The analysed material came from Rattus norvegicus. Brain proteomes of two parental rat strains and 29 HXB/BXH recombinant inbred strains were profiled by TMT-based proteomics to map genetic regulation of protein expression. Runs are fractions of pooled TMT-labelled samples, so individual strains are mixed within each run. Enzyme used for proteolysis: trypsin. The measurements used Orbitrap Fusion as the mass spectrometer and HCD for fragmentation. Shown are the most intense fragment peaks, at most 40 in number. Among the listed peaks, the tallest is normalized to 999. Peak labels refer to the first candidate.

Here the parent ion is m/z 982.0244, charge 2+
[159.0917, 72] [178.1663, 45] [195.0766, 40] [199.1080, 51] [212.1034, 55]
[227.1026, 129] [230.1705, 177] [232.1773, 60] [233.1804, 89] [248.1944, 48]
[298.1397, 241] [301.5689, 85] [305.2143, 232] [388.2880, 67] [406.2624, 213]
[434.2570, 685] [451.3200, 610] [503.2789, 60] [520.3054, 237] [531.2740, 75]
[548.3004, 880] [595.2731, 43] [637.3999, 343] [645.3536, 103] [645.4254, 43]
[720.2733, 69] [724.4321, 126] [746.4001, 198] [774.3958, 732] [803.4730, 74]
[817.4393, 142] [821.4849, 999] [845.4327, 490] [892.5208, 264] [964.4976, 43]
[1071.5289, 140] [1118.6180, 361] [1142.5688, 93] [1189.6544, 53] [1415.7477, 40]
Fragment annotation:
159.0917,Imm-W
199.1080,PE-28 internal
212.1034,NP internal
227.1026,PE internal
298.1397,PEA internal
305.2143,cleaved tag
406.2624,a_1
434.2570,b_1
451.3200,y_1
520.3054,a_2
531.2740,b_2-17
548.3004,b_2
595.2731,PEAPEA internal
637.3999,y_2
645.3536,b_3
724.4321,y_3
746.4001,a_4
774.3958,b_4
803.4730,y_4-18
817.4393,a_5
821.4849,y_4
845.4327,b_5
892.5208,y_5
1071.5289,b_7
1118.6180,y_7
1142.5688,b_8
1189.6544,y_8
1415.7477,y_10
Putative peptide: (+304.21)-ENPEAPEAPSWK(+304.21) (0.99)
Modifications: a TMTpro tag on the N-terminus and a TMTpro tag on K12; Molecular formula: C76[13C]14H137N17[15N]4O27; Calculated mass: 1962.0344 Da; Precursor error: -0.1 ppm; Bond coverage: 10 of 11